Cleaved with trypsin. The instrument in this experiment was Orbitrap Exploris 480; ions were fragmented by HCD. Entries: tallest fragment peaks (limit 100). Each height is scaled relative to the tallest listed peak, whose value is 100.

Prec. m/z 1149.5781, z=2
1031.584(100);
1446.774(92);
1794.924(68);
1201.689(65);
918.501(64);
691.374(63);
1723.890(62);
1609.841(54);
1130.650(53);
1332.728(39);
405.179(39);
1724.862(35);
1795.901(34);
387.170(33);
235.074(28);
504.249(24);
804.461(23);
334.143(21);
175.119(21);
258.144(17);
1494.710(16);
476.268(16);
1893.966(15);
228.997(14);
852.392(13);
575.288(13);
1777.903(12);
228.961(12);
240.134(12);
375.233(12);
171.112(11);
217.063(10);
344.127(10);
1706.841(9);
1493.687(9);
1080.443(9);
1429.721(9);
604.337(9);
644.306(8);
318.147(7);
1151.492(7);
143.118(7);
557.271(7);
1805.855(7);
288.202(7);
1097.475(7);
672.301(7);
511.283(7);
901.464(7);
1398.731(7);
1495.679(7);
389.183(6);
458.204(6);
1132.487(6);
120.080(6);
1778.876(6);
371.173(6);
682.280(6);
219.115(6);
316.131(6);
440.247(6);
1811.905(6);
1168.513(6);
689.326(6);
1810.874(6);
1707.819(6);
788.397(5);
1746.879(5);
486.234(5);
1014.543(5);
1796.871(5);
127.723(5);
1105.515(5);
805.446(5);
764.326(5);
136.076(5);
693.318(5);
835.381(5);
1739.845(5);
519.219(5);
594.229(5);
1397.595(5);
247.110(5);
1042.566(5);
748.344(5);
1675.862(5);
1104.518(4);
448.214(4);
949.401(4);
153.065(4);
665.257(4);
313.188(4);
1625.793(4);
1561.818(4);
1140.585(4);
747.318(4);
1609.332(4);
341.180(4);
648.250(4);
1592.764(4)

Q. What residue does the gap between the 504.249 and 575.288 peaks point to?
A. The difference is 71.039, which corresponds to alanine (A), residue mass 71.037.

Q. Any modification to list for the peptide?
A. Yes, the peptide carries oxidation on M4.

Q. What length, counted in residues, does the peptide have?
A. Length: 21 residues.

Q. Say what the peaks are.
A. 136.076 imm(Y), 143.118 a2, 171.112 b2, 175.119 y1, 217.063 int(SM(+15.99)-H2O), 219.115 int(M(+15.99)V-CO), 235.074 int(SM(+15.99)), 240.134 b3-H2O, 247.110 int(M(+15.99)V), 258.144 b3, 288.202 y2, 316.131 int(VSM(+15.99)-H2O), 318.147 int(M(+15.99)VA), 334.143 int(VSM(+15.99)), 341.180 b4-CH4SO, 375.233 y3, 387.170 b4-H2O, 405.179 b4, 440.247 b5-CH4SO, 486.234 b5-H2O, 504.249 b5, 557.271 b6-H2O, 575.288 b6, 604.337 y5, 672.301 b7-NH3, 689.326 b7, 691.374 y6, 788.397 b8-CH4SO, 804.461 y7, 852.392 b8, 901.464 y8-NH3, 918.501 y8, 949.401 b9-NH3, 1031.584 y9, 1080.443 b10-NH3, 1097.475 b10, 1104.518 b11-CH4SO, 1105.515 b11-CH4SO iso1, 1130.650 y10, 1140.585 parent-H2O^2+, 1151.492 b11-NH3, 1168.513 b11, 1201.689 y11, 1332.728 y12, 1446.774 y13, 1494.710 b14, 1609.841 y14, 1706.841 y15-NH3, 1723.890 y15, 1777.903 y16-NH3, 1794.924 y16, 1805.855 b17-NH3, 1893.966 y17

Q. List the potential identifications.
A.
* AVSM(+15.99)VANYNMAVLNISQTSLR - secure, 99%